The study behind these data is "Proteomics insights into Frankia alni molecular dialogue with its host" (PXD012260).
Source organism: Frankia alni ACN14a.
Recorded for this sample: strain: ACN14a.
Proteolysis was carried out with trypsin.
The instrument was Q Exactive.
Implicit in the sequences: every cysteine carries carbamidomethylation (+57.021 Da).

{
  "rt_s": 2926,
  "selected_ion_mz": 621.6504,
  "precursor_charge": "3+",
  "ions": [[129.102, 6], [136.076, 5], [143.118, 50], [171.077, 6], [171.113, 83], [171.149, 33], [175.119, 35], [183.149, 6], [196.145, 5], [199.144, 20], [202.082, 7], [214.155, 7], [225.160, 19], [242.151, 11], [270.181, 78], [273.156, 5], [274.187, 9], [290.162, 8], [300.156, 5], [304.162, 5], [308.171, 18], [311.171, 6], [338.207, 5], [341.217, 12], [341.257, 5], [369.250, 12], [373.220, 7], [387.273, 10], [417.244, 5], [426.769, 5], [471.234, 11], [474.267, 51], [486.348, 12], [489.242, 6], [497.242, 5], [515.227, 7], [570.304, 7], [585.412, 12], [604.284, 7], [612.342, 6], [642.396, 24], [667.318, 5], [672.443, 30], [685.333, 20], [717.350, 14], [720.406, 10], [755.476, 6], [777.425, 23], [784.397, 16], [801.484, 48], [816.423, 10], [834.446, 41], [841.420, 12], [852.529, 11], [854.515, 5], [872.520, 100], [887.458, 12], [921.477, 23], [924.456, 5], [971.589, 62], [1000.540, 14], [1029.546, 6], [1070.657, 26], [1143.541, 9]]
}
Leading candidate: GIHYVDVGTSGGVFGLER (confidence 0.99)
Calculated mass: 1861.9323 Da; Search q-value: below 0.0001; Protein's organism: Frankia alni
Peaks accounted for: imm. Y = 136.076, a2 = 143.118, b2 = 171.113, y1 = 175.119, internal-SGG = 202.082, b3-H2O = 290.162, internal-GLE = 300.156, y2 = 304.162, b3 = 308.171, y5(2+) = 311.171, y3 = 417.244, b4 = 471.234, y4 = 474.267, internal-HYVD = 515.227, b5 = 570.304, b6-H2O = 667.318, b6 = 685.333, y6 = 720.406, y7 = 777.425, b7 = 784.397, y8 = 834.446, b8 = 841.420, y9 = 921.477, b9-H2O = 924.456, b12 = 1143.541
Another precursor seems to contribute: AVVVAESVVLVR/2 at m/z 620.88, with b3 = 270.181, y2 = 274.187, b4 = 369.250, y3 = 387.273, y5 = 585.412, y6 = 672.443, y7 = 801.484, y8 = 872.520, y9 = 971.589, y10 = 1070.657